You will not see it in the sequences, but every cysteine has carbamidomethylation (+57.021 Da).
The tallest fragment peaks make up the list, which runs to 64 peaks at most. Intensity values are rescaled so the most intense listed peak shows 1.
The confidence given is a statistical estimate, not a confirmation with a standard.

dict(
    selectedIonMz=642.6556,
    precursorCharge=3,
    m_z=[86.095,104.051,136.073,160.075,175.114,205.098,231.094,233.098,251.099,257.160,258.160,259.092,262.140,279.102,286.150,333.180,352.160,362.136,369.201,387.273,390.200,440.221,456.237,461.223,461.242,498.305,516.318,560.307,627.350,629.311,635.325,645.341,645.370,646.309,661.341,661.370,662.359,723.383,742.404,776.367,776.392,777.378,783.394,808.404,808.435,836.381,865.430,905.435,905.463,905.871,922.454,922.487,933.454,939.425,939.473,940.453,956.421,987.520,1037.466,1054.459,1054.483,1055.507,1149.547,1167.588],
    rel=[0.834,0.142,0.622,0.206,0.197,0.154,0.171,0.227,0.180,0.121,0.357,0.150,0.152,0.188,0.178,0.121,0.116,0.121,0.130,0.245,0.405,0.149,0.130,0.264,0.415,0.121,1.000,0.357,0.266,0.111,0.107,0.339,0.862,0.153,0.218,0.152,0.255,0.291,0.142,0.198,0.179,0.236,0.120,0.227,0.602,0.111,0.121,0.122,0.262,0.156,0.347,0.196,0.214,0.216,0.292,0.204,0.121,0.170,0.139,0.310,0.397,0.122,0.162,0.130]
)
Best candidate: WVTTASLLDYDTVAGADK
P(correct): 99%
Calculated monoisotopic mass: 1924.9418 Da
Error: +1.6 ppm
Explained intensity: 33%
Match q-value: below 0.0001
Protein match: Splicing factor 3B subunit 3 (SF3B3, Q15393)
Protein positions: 1032-1049
Species: Homo sapiens
Residues the ladder does not order: W1-V2, T3-S6, D17-K18
Ion assignments: immonium L/I 86.095, immonium Y 136.073, a2 258.160, y2 262.140, b2 286.150, y3 333.180, y4 390.200, y9-18^2+ 461.223, y5 461.242, y6 560.307, b6 646.309, y7 661.341, y8 776.367, y9 939.425, b9 987.520, y10 1054.459, y11-18 1149.547

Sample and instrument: Sample origin: Homo sapiens. Peptides were generated by digestion with trypsin. Instrument | TripleTOF 5600.